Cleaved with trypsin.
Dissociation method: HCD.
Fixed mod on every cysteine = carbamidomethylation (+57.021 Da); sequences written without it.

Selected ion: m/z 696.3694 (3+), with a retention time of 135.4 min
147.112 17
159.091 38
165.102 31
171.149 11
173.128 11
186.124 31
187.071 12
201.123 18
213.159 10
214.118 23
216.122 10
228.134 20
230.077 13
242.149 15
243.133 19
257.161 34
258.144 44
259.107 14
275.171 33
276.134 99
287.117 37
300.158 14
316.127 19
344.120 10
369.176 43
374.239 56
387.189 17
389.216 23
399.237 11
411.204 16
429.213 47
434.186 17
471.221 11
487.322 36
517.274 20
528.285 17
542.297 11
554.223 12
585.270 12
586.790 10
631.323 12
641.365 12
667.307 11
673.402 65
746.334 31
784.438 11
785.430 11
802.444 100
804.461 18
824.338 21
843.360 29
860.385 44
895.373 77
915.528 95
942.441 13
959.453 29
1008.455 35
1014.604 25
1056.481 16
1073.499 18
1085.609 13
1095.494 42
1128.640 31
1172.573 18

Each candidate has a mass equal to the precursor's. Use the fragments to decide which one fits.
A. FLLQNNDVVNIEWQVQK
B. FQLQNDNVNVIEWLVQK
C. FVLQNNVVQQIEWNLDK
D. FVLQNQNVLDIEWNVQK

Option: B; peptide: FQLQNDNVNVIEWLVQK. b and y ions matched: 3 for A, 17 for B, 1 for C and 3 for D.

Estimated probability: 0.99
Peak annotations:
147.112	y1+
159.091	Imm-W
186.124	internal-NV-CO
213.159	internal-VI
214.118	internal-NV
228.134	internal-VQ
230.077	internal-ND
242.149	internal-QL
243.133	internal-IE
257.161	y2-H2O+
258.144	y2-NH3+
259.107	b2-NH3+
275.171	y2+
276.134	b2+
316.127	internal-EW
344.120	internal-NDN
374.239	y3+
389.216	b3+
399.237	internal-WLV
411.204	internal-IEW-H2O
429.213	internal-IEW
471.221	internal-LQND
487.322	y4+
517.274	b4+
542.297	internal-IEWL
631.323	b5+
673.402	y5+
784.438	y6-H2O+
802.444	y6+
843.360	b7-NH3+
860.385	b7+
915.528	y7+
942.441	b8-NH3+
959.453	b8+
1014.604	y8+
1056.481	b9-NH3+
1073.499	b9+
1128.640	y9+
1172.573	b10+